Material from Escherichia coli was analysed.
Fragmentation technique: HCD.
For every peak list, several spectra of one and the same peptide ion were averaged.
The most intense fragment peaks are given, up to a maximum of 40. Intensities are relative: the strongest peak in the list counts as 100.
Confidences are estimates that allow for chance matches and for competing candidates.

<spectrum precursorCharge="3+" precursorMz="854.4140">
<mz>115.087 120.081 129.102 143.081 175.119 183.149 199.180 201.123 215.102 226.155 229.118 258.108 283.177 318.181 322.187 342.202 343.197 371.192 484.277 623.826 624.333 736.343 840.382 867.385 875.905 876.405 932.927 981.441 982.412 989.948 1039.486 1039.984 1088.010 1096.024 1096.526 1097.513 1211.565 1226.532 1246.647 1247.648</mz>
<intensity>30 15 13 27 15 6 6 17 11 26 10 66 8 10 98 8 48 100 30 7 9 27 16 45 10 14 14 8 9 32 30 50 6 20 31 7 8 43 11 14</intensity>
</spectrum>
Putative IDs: {"(+43.01)-VDILVNNAGGGGPKPFDMPMADFR": 0.99}
PTMs: carbamylation on the N-terminus
Elemental formula: C112H173N31O34S2
Intensity explained: 89%
Order taken from the database: G9-K14, P15-F16, P19-D22
Marked peaks: 115.09 -> a1, 120.08 -> Imm-F, 143.08 -> b1, 175.12 -> y1, 201.12 -> int DI-CO, 226.16 -> int PK, 229.12 -> int DI, 258.11 -> b2, 283.18 -> int GPK, 322.19 -> y2, 342.20 -> int DIL, 343.20 -> a3, 371.19 -> b3, 484.28 -> b4, 736.34 -> y6, 840.38 -> y16^2+, 867.39 -> y7, 875.91 -> y17^2+, 876.41 -> y17^2+ M+1, 932.93 -> y18^2+, 981.44 -> y19-NH3^2+, 982.41 -> y8, 989.95 -> y19^2+, 1039.49 -> y20^2+, 1039.98 -> y20^2+ M+1, 1096.02 -> y21^2+, 1096.53 -> y21^2+ M+1, 1226.53 -> y10